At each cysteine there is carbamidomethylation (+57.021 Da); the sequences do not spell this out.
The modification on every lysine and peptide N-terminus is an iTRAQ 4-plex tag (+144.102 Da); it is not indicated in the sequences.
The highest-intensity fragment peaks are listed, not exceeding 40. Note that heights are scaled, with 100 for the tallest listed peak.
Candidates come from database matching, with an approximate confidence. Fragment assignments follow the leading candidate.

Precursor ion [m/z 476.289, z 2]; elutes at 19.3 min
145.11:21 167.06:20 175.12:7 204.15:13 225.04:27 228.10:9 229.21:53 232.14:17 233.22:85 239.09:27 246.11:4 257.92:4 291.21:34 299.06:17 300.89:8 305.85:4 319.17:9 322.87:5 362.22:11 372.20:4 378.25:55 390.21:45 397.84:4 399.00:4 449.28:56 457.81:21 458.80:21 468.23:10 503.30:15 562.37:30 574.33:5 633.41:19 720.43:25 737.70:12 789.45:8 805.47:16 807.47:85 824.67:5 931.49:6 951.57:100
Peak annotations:
mz,ion
951.57,precursor
449.28,y3
378.25,y2
390.21,b3
291.21,y1
562.37,y4
720.43,y6
145.11,intact tag
633.41,y5
232.14,b1
503.30,b4
204.15,a1
362.22,a3
319.17,b2
574.33,b5
372.20,b3-H2O
Ranked matches:
1) SSALASK: almost certain
Explained intensity: 50%; Bond coverage: 6 of 6; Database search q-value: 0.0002

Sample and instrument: Sample: Neisseria gonorrhoeae. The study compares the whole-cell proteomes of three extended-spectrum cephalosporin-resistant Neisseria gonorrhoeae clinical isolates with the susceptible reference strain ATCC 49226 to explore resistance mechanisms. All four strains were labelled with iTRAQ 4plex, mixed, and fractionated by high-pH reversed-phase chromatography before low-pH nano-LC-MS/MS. Conditions of this sample: material: cells; medium: GC agar; time: 20 h growth; extract: whole-cell lysate, tryptic peptides; itraq channels: reference strain ATCC 49226 (114) and three cephalosporin-resistant clinical isolates (115, 116, 117). Proteins were cut into peptides with trypsin. Run on Q Exactive.